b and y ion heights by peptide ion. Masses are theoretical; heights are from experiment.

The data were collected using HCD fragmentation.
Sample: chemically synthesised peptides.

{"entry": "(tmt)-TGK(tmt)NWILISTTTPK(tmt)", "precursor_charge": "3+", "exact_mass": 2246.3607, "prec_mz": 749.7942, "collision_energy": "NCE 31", "peakList": {"376.276": [12, "y1"], "473.328": [69, "y2"], "523.313": [22, "b5^2"], "574.376": [17, "y3"], "579.855": [60, "b6^2"], "636.397": [100, "b7^2"], "675.424": [26, "y4"], "692.939": [81, "b8^2"], "736.456": [30, "b9^2"], "776.472": [24, "y5"], "786.979": [10, "b10^2"], "837.503": [11, "b11^2"], "863.504": [56, "y6"], "888.027": [21, "b12^2"], "976.588": [32, "y7"], "1045.620": [33, "b5"], "1089.672": [19, "y8"], "1158.703": [5, "b6"], "1271.788": [5, "b7"]}}

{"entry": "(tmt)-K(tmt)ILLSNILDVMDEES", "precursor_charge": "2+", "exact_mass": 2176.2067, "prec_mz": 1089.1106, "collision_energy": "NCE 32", "peakList": {"587.428": [4, "b1"], "610.202": [1, "y5"], "620.923": [28, "b7^2"], "677.465": [15, "b8^2"], "700.512": [3, "b2"], "734.979": [100, "b9^2"], "784.513": [25, "b10^2"], "813.596": [4, "b3"], "850.033": [4, "b11^2"], "907.547": [15, "b12^2"], "926.680": [4, "b4"], "972.068": [6, "b13^2"], "1013.712": [2, "b5"], "1036.589": [3, "b14^2"], "1127.755": [4, "b6"], "1240.839": [4, "b7"], "1353.923": [3, "b8"], "1468.950": [4, "b9"], "1568.019": [1, "b10"]}}

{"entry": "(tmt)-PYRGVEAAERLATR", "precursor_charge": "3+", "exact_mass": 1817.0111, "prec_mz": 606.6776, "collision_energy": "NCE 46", "peakList": {"175.119": [100, "y1"], "276.167": [7, "y2"], "308.698": [14, "y5^2"], "323.697": [10, "b3^2"], "347.204": [13, "y3"], "352.208": [5, "b4^2"], "373.219": [3, "y6^2"], "401.742": [2, "b5^2"], "444.257": [22, "y8^2"], "460.288": [24, "y4"], "466.264": [17, "b6^2"], "490.286": [16, "b2"], "501.782": [8, "b7^2"], "537.301": [13, "b8^2"], "586.823": [8, "y11^2"], "601.822": [12, "b9^2"], "679.873": [3, "b10^2"], "746.405": [3, "y13^2"], "822.457": [9, "b13^2"], "887.506": [4, "y8"], "931.520": [5, "b6"], "1016.548": [5, "y9"], "1202.637": [5, "b9"]}}

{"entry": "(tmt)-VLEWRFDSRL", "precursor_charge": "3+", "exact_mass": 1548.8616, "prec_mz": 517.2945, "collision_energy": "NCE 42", "peakList": {"132.102": [5, "y1"], "288.203": [3, "y2"], "329.239": [48, "b1"], "375.235": [74, "y3"], "442.323": [49, "b2"], "457.276": [13, "b5^2"], "490.262": [33, "y4"], "554.780": [6, "y8^2"], "571.365": [100, "b3"], "588.324": [55, "b7^2"], "611.322": [4, "y9^2"], "631.840": [8, "b8^2"], "637.330": [17, "y5"], "757.445": [5, "b4"]}}

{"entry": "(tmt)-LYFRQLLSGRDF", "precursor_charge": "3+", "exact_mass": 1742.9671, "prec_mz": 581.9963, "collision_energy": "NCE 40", "peakList": {"166.086": [32, "y1"], "281.113": [16, "y2"], "343.254": [76, "b1"], "405.247": [54, "b4^2"], "469.276": [22, "b5^2"], "494.236": [14, "y4"], "506.318": [100, "b2"], "525.819": [24, "b6^2"], "581.268": [59, "y5"], "625.877": [22, "b8^2"], "653.386": [43, "b3"], "654.387": [41, "b9^2"], "694.352": [65, "y6"], "701.367": [14, "y11^2"], "807.436": [32, "y7"], "935.495": [27, "y8"]}}

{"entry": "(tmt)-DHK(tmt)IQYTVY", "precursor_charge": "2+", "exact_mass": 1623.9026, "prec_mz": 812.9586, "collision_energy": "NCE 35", "peakList": {"182.081": [4, "y1"], "281.150": [2, "y2"], "345.197": [43, "b1"], "476.803": [36, "b4^2"], "482.256": [9, "b2"], "540.832": [100, "b5^2"], "622.364": [62, "b6^2"], "672.887": [64, "b7^2"], "722.422": [28, "b8^2"], "839.514": [6, "b3"], "952.598": [4, "b4"], "1080.657": [3, "b5"], "1143.661": [4, "y7"], "1243.720": [2, "b6"], "1280.720": [6, "y8"]}}

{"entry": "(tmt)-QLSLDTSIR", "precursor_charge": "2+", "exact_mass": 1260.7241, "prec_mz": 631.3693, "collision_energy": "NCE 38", "peakList": {"175.119": [55, "y1"], "288.203": [8, "y2"], "358.229": [41, "b1"], "375.235": [4, "y3"], "471.313": [18, "b2"], "476.283": [100, "y4"], "558.345": [18, "b3"], "591.310": [4, "y5"], "671.429": [10, "b4"], "704.394": [3, "y6"], "786.456": [53, "b5"], "791.426": [12, "y7"], "887.504": [9, "b6"], "904.510": [18, "y8"], "974.536": [14, "b7"]}}